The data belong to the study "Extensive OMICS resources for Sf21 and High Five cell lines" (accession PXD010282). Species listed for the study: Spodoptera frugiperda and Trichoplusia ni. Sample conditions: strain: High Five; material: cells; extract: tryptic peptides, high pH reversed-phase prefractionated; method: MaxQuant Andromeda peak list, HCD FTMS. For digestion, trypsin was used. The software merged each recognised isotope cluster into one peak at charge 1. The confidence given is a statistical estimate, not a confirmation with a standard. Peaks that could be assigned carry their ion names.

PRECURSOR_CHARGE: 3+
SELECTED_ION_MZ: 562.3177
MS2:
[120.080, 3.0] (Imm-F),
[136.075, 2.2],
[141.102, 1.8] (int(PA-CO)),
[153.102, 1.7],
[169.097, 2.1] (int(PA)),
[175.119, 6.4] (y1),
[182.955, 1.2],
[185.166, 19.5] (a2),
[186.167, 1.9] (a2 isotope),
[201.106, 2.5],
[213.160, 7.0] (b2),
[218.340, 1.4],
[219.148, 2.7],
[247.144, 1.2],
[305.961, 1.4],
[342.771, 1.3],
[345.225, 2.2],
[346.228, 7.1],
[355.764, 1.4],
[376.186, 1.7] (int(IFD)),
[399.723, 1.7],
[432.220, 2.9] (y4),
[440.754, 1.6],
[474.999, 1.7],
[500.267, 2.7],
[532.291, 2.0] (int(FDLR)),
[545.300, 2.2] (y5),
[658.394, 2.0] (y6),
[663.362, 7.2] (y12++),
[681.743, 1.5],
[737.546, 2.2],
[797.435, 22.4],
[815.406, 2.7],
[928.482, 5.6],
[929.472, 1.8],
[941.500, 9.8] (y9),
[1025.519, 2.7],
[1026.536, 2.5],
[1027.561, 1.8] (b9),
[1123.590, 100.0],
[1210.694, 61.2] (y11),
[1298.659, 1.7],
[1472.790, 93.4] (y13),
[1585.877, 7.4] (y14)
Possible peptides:
1) VIFDLRPADIIAADR (prob. 99%)
PTMs: none
Calculated monoisotopic mass: 1683.9308 Da
Precursor mass error: +0.3 ppm
From protein: Uncharacterized protein LOC113504249 (LOC113504249, A0A7E5WNC8)